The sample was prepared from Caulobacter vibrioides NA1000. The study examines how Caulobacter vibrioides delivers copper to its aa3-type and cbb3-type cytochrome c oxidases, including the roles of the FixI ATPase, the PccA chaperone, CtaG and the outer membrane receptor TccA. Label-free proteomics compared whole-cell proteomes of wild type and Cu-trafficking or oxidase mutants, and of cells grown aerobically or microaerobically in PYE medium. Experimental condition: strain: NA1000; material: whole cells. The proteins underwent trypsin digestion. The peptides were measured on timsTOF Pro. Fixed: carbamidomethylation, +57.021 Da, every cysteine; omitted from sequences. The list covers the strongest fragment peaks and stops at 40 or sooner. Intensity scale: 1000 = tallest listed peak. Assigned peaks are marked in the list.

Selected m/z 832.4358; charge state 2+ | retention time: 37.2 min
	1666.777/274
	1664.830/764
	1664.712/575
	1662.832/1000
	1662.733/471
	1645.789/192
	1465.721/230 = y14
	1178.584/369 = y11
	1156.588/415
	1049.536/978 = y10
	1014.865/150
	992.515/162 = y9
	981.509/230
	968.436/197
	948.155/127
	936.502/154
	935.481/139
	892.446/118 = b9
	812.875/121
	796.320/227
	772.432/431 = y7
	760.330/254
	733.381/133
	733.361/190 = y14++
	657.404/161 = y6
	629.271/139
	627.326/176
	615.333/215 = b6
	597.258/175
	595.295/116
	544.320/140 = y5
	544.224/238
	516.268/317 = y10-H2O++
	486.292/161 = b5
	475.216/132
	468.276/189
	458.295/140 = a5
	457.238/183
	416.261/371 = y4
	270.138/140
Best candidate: VVSSLEGGYDLQALGR - very strong, 99%
PTMs: none; Formula: C72H118N20O25; Explained intensity: 37%; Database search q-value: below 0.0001; Species: Caulobacter vibrioides; Measured neutral mass: 1662.857 Da